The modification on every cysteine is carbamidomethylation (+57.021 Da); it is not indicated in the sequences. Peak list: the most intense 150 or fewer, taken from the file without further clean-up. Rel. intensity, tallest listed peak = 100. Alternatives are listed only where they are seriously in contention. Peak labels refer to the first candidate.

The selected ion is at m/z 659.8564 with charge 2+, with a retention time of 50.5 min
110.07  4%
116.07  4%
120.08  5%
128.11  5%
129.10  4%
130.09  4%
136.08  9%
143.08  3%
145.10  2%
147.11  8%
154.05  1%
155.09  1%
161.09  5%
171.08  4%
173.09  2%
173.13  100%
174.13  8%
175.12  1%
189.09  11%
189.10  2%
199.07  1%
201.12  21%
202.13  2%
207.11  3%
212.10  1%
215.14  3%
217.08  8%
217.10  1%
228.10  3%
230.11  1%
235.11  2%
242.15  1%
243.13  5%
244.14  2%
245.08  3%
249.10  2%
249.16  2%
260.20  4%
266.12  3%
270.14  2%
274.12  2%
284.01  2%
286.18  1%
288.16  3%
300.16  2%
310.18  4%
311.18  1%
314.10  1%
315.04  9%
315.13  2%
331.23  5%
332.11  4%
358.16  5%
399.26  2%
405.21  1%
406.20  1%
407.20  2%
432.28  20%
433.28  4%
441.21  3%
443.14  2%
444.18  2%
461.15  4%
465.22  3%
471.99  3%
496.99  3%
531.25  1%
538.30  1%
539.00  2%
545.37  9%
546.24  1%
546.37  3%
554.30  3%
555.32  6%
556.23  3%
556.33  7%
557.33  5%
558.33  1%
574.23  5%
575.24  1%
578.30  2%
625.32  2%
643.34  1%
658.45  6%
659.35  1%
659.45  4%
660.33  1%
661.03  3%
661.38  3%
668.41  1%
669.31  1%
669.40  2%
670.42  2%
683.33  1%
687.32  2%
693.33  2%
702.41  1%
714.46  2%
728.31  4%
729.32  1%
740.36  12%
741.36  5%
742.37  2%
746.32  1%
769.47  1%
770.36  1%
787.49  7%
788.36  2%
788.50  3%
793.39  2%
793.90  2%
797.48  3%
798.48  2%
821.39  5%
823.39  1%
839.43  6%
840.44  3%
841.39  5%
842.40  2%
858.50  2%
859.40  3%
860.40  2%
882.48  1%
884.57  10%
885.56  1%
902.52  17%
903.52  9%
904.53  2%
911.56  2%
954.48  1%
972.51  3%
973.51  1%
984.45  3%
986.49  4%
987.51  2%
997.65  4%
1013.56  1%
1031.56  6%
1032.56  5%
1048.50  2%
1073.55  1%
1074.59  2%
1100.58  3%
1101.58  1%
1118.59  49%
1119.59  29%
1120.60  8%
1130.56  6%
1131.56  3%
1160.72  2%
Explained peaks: 147.11 is y1, 260.20 is y2, 331.23 is y3, 432.28 is y4, 545.37 is y5, 787.49 is y7, 902.52 is y8, 1031.56 is y9, 1118.59 is y10, 201.12 is b2, 288.16 is b3, 129.10 is y1-18, 130.09 is y1-17, 769.47 is y7-18, 1013.56 is y9-18, 1100.58 is y10-18, 270.14 is b3-18, 173.13 is a2, 145.10 is internal TA-28, 173.09 is internal TA, 189.09 is internal SE-28, 199.07 is internal SE-18, 215.14 is internal IT, 217.08 is internal SE, 243.13 is internal EL, 245.08 is internal ED, 286.18 is internal ITA, 314.10 is internal SED-18, 332.11 is internal SED, 358.16 is internal DEL, 399.26 is internal LITA, 461.15 is internal SEDE, 174.13 is a2 iso1, 202.13 is b2 iso1, 244.14 is internal EL iso1, 433.28 is y4 iso1, 546.37 is y5 iso1, 788.50 is y7 iso1, 903.52 is y8 iso1, 904.53 is y8 iso2, 1032.56 is y9 iso1, 1101.58 is y10-18 iso1, 1119.59 is y10 iso1, 1120.60 is y10 iso2
Likeliest peptide: SISEDELITAIK
Posterior probability: 99%
Modifications: none | Chemical formula: C57H99N13O22 | Calculated monoisotopic mass: 1317.7028 Da | Error: -3.4 ppm | Share of listed intensity explained: 57% | Backbone bonds with an ion: 9 of 11 | From protein: Reticulon-1 (RTN1, Q16799) | Position in protein: 350-361 | Observed mass: 1317.698 Da | Stretches of unproven order: S1-I2, E6-L7

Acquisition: In terms of species, the sample is from Homo sapiens. Tandem mass spectra were obtained by HCD.